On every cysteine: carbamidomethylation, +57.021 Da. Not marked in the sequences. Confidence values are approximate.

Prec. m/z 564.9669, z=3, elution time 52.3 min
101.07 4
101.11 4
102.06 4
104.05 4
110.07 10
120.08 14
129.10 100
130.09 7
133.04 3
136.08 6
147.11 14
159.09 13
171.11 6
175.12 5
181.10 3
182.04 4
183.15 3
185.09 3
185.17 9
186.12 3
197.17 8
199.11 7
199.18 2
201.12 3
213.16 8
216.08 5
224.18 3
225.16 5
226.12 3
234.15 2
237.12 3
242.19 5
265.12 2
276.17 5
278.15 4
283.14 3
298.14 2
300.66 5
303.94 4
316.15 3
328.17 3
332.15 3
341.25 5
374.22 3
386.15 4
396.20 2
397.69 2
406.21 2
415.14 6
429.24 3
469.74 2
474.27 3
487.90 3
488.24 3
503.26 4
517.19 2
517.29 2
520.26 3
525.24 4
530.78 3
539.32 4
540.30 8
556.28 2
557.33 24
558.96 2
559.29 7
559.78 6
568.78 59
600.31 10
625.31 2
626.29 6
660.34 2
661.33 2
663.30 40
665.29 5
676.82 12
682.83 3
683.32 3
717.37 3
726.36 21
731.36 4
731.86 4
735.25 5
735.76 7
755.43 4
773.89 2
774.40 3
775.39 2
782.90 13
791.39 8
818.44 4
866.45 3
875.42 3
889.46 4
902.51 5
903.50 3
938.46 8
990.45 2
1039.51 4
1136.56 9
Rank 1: KLVTDPTFKPCQMK
Confidence in the match: 99%
PTMs: only the fixed ones | Calculated monoisotopic mass: 1691.8739 Da | Error: +2.9 ppm | Cleavages seen: 12 of 13 | Organism: Mus musculus | Residues whose order the peaks leave open: P10-C11
Fragment assignments: 101.07 [immonium Q], 101.11 [a1], 104.05 [immonium M], 120.08 [immonium F], 129.10 [y1-H2O], 130.09 [y1-NH3], 133.04 [immonium C(cam)], 147.11 [y1], 171.11 [int(PT-CO)], 181.10 [int(PT-H2O)], 185.17 [int(LV-CO)], 199.11 [int(PT)], 201.12 [int(VT)], 213.16 [int(LV)], 224.18 [b2-H2O], 225.16 [b2-NH3], 242.19 [b2], 276.17 [int(FK)], 278.15 [y2], 298.14 [int(VTD-H2O)], 316.15 [int(VTD)], 332.15 [y5 2+], 341.25 [b3], 386.15 [int(PCQ)], 396.20 [y6 2+], 406.21 [y3], 429.24 [int(LVTD)], 469.74 [y7 2+], 474.27 [int(PTFK)], 517.19 [int(PCQM)], 520.26 [y8 2+], 539.32 [b5-H2O], 540.30 [b5-NH3], 557.33 [b5], 558.96 [p-H2O 3+], 559.29 [p-NH3 3+], 559.78 [y9-H2O 2+], 568.78 [y9 2+], 626.29 [y10 2+], 663.30 [y5], 676.82 [y11 2+], 726.36 [y12 2+], 731.36 [int(PTFKPC)], 755.43 [b7], 773.89 [b13 2+], 774.40 [b13 2+ M+1], 782.90 [y13 2+], 791.39 [y6], 902.51 [b8], 938.46 [y7], 1039.51 [y8], 1136.56 [y9]

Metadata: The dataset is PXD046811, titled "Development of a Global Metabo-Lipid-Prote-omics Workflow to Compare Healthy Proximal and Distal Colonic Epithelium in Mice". Organism of origin: Mus musculus. The enzyme used for digestion was trypsin. Acquisition: HCD on Q Exactive HF-X.